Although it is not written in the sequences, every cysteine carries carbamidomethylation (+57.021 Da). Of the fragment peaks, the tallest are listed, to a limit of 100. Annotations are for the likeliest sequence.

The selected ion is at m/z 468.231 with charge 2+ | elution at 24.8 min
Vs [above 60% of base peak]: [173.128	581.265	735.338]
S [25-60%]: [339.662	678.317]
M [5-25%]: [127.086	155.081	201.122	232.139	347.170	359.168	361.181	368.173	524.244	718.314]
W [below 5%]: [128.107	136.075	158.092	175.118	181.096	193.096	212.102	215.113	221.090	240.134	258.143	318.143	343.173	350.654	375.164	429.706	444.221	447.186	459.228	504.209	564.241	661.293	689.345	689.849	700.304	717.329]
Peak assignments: y1 175.12, y2 232.14, y3 361.18, y4 524.24, y5 581.27, y6 678.32, y6²⁺ 339.66, y7 735.34, y7²⁺ 368.17, b2 201.12, b3 258.14, y1-NH3 158.09, y2-NH3 215.11, y3-H2O 343.17, y5-NH3 564.24, y6-NH3 661.29, y7-H2O 717.33, y7-NH3 718.31, y7-H2O²⁺ 359.17, b3-H2O 240.13, a2 173.13, parent-H2O²⁺ 459.23, int. GP-CO 127.09, int. GP 155.08, int. GY-CO 193.10, int. GPG 212.10, int. GY 221.09, int. PGY 318.14, int. GPGY 375.16, int. PGYE 447.19, int. PGYEG 504.21, Imm-Y 136.08
Best match: SLGPGYEGR (high, 99%)
Modifications: none; Molecular formula: C40H62N12O14; Theoretical neutral mass: 934.4508 Da; Explained intensity: 96%; Backbone bonds with an ion: 7 of 8; Taxon: Homo sapiens; Observed mass: 934.447 Da

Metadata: Source organism: Homo sapiens. Fragmented using HCD.